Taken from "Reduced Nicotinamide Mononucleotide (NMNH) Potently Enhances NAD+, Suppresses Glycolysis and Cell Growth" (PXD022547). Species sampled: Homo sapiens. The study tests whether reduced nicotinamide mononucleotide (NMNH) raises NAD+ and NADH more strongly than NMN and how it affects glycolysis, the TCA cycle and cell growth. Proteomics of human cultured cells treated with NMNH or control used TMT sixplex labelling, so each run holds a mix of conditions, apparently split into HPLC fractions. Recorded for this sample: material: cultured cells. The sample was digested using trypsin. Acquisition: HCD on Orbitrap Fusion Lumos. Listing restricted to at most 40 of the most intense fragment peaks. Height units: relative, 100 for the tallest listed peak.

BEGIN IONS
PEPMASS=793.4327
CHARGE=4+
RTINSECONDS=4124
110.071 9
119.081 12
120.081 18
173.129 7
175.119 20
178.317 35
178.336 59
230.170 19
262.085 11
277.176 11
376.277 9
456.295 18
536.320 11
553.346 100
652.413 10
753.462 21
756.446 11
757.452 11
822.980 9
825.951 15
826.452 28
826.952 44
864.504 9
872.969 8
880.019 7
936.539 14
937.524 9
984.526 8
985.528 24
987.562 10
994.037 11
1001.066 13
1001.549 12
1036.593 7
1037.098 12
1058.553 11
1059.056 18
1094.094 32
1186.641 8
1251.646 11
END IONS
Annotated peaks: 553.346 y5, 1094.094 b17++, 753.462 y7, 175.119 y1, 230.170 tag ion, 456.295 y4, 936.539 b14++, 1001.066 b15++, 1037.098 b16++ isotope, 1251.646 b20-NH3++, 536.320 b9++, 277.176 y5++, 652.413 y6, 822.980 b12++, 1186.641 b10, 984.526 y9, 173.129 a2, 1036.593 b16++
Peptide matches:
- VTLEYRPVIDK[+229.1629]TLNEADC[+57.0215]ATVPPAIR, probability 90%
Modified residues: a TMT 6/10/11-plex tag on K11 and carbamidomethylation on C18; Elemental formula: C137[13C]4H233N36[15N]O43S; Calculated monoisotopic mass: 3169.7008 Da; Share of listed intensity explained: 47%; Backbone bonds with an ion: 12 of 25; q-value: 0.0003; Protein: Succinate dehydrogenase [ubiquinone] flavoprotein subunit, mitochondrial (SDHA, P31040); Measured neutral mass: 3169.702 Da